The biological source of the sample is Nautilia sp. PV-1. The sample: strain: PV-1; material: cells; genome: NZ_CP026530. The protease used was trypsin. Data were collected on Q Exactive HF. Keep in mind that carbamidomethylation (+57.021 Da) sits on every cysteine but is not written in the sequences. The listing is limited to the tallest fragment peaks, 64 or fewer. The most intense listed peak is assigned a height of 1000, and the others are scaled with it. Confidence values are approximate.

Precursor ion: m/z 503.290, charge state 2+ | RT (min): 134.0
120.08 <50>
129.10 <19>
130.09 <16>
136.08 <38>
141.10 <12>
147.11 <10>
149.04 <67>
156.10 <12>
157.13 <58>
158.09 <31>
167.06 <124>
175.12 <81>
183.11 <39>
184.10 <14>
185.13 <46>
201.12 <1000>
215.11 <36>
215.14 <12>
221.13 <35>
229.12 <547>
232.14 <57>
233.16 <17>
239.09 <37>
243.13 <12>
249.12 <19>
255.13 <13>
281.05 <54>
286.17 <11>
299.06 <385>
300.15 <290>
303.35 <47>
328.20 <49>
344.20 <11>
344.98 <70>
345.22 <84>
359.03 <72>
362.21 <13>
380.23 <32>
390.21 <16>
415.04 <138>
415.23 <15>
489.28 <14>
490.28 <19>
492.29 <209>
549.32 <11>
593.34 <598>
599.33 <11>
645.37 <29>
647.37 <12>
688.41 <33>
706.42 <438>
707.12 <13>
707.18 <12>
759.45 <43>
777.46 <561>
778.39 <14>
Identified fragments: 175.12 y1 +R, 232.14 y2 +G, 345.22 y3 +L, 492.29 y4 +F, 593.34 y5 +T, 706.42 y6 +L, 777.46 y7 +A, 229.12 b2 +DL, 300.15 b3 +A, 158.09 y1-NH3, 215.11 y2-NH3, 328.20 y3-NH3, 688.41 y6-H2O, 759.45 y7-H2O, 380.23 y7-H2O++, 201.12 a2, 157.13 internal-LA-CO, 185.13 internal-LA, 215.14 internal-LT, 221.13 internal-TF-CO, 249.12 internal-TF, 286.17 internal-ALT, 344.20 internal-LTF-H2O, 362.21 internal-LTF, 120.08 imm(F)
Likeliest peptide: DLALTFLGR
Posterior probability: 99%
Close rivals: none close
Chemical formula: C46H76N12O13
Theoretical neutral mass: 1004.5655 Da
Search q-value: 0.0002
Protein: Succinate dehydrogenase flavoprotein subunit (NAMH_1053, B9L9Z4)
Position in protein: 320-328
Order not shown by the fragments: D1-L2